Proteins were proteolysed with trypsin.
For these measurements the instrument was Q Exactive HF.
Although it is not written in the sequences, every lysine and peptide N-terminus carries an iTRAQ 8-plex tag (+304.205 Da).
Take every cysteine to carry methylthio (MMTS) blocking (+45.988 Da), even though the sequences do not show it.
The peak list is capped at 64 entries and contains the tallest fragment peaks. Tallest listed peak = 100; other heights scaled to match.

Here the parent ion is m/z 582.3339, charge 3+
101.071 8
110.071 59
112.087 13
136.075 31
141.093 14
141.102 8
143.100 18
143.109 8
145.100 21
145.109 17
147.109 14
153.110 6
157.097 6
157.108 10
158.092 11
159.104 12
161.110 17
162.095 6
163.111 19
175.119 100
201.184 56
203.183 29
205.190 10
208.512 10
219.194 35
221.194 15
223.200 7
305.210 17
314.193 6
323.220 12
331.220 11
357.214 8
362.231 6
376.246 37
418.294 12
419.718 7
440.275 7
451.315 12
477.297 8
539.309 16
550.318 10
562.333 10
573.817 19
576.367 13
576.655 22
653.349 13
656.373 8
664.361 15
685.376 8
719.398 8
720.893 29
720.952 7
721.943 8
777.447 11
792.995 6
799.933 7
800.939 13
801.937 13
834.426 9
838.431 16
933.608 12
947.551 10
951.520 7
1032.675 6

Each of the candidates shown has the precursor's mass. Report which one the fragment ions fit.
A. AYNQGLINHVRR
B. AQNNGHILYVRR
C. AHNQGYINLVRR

A, namely AYNQGLINHVRR.

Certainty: 0.99
Peak assignments: y1+ 175.12, y2+ 331.22, y11++ 685.38, b1+ 376.25, b2+ 539.31, b3+ 653.35, b5+ 838.43, b6+ 951.52, y1-H2O+ 157.11, y1-NH3+ 158.09, y2-NH3+ 314.19, y4-NH3+ 550.32, y5-NH3+ 664.36, y6-NH3+ 777.45, y8-NH3+ 947.55, parent-NH3+++ 576.66, immonium Q 101.07, immonium H 110.07, immonium R-NH3 112.09, immonium Y 136.08, cleaved tag 305.21